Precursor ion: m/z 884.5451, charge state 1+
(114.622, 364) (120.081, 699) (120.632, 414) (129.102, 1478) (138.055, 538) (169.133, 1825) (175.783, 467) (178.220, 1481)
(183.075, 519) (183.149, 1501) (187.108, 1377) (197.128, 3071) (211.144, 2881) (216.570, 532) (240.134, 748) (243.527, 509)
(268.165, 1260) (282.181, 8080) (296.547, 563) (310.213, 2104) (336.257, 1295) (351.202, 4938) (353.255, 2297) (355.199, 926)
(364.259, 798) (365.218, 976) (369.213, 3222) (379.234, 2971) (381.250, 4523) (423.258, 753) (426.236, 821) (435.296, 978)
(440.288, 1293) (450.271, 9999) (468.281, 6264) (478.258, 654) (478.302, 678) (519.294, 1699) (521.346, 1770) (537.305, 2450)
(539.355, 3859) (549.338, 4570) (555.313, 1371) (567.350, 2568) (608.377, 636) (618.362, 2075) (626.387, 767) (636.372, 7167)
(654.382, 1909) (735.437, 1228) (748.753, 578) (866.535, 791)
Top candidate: VPLASVSVI (prob. 0.95)
Intensity explained: 68%
Source protein: Glucose-6-phosphatase catalytic subunit 1 (G6PC1, P35575)
Position in protein: 333-341
Stretches of unproven order: V1-P2, V8-I9
Ions assigned: 169.133 a2, 183.149 internal PL-CO, 187.108 internal SV, 197.128 b2, 211.144 internal PL, 282.181 internal PLA, 310.213 b3, 353.255 a4, 369.213 internal PLAS, 381.250 b4, 440.288 a5, 450.271 b5-H2O, 468.281 b5, 539.355 a6, 549.338 b6-H2O, 555.313 internal PLASVS, 567.350 b6, 626.387 a7, 636.372 b7-H2O, 654.382 b7, 735.437 b8-H2O, 866.535 precursor-H2O

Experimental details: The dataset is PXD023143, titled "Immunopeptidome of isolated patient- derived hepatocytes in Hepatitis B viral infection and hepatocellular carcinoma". The sample analysed here came from Homo sapiens. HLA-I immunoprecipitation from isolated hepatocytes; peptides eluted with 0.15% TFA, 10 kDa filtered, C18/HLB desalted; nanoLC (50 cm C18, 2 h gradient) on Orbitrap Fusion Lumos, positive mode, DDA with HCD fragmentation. Digestion protocol: none (no protease). Fragmentation: HCD; instrument: Orbitrap Fusion Lumos.